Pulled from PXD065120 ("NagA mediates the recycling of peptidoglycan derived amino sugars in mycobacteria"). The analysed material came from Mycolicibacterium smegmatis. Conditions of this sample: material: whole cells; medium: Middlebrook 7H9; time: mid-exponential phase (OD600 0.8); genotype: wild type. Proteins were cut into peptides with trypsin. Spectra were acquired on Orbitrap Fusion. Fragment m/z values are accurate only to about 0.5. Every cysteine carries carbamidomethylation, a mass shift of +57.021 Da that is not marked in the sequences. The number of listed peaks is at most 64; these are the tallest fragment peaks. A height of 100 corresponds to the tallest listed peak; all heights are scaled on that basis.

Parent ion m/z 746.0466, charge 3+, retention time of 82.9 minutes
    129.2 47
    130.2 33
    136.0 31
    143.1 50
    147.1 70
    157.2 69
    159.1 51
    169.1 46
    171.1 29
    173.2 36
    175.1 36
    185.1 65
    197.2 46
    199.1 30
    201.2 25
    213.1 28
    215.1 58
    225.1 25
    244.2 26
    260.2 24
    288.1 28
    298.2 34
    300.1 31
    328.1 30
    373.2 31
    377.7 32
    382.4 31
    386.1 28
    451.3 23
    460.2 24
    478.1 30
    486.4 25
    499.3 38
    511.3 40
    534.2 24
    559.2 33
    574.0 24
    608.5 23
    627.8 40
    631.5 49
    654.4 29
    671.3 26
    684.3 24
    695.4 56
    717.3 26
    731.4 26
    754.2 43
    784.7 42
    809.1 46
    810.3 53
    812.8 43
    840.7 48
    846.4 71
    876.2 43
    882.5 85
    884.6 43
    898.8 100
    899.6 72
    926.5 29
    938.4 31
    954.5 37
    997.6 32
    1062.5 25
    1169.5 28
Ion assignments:
147.1 y1
260.2 y2
373.2 y3
486.4 y4
954.5 y8
478.1 y8^2
534.2 y9^2
627.8 y10^2
846.4 y14^2
1062.5 y19^2
185.1 b2
926.5 b9
1169.5 b11
810.3 b15^2
876.2 b16^2
129.2 y1-H2O
157.2 a2
244.2 a3
654.4 a7
159.1 imm W
Proposed peptide: IASAMAHDEGWLAEHMLILK (secure, 99%)
Modifications: none
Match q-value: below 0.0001
Protein match: Phosphoenolpyruvate carboxykinase [GTP] (pckG, A0QP32)
Species: Mycolicibacterium smegmatis
Measured neutral mass: 2235.118 Da